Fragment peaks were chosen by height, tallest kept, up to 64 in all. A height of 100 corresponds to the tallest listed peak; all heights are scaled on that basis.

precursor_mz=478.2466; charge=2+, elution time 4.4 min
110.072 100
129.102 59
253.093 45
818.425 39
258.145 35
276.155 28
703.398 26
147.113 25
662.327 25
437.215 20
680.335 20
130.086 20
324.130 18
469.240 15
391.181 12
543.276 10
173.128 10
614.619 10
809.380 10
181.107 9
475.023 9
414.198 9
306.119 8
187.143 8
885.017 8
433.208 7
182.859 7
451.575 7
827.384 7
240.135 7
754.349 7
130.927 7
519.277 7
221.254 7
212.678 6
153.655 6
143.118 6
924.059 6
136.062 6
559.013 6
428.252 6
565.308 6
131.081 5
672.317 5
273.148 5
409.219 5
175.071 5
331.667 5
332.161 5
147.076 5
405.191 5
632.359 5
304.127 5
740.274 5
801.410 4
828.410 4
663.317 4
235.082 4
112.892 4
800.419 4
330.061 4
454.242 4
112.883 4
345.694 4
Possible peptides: {"HDALKDEK": 0.99}
Chemical formula: C40H66N12O15 | Share of listed intensity explained: 70% | Bond coverage: 7 of 7 | Protein: H/ACA ribonucleoprotein complex subunit CBF5 (CBF5, P33322) | Taxon: Saccharomyces cerevisiae | Neutral mass: 954.479 Da | Residues the ladder does not order: none
Peak assignments: {"immonium H": 110.072, "y1-H2O": 129.102, "b2": 253.093, "y7": 818.425, "y2-H2O": 258.145, "y2": 276.155, "y6": 703.398, "y1": 147.113, "b6-H2O": 662.327, "b4": 437.215, "b6": 680.335, "y1-NH3": 130.086, "b3": 324.130, "p-H2O++": 469.240, "y3": 391.181, "b7": 809.380, "b3-H2O": 306.119, "y4": 519.277, "DALK internal": 428.252, "b5": 565.308, "a4": 409.219, "b6-H2O++": 331.667, "b6-NH3++": 332.161, "b7++": 405.191, "y5": 632.359, "b2-H2O": 235.082, "y7-H2O": 800.419}

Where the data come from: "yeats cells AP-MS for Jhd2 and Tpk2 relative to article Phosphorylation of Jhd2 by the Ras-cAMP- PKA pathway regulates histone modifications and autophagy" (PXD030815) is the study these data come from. Species of origin: Saccharomyces cerevisiae. Conditions of this sample: material: affinity-purified protein complexes from cell lysate; medium: YPD rich medium; time: grown to OD600 1.0; extract: anti-FLAG or IgG bead affinity purification, on-bead trypsin digest. Peptides were generated by digestion with trypsin. The spectra come from Q Exactive HF, and fragmentation was by HCD.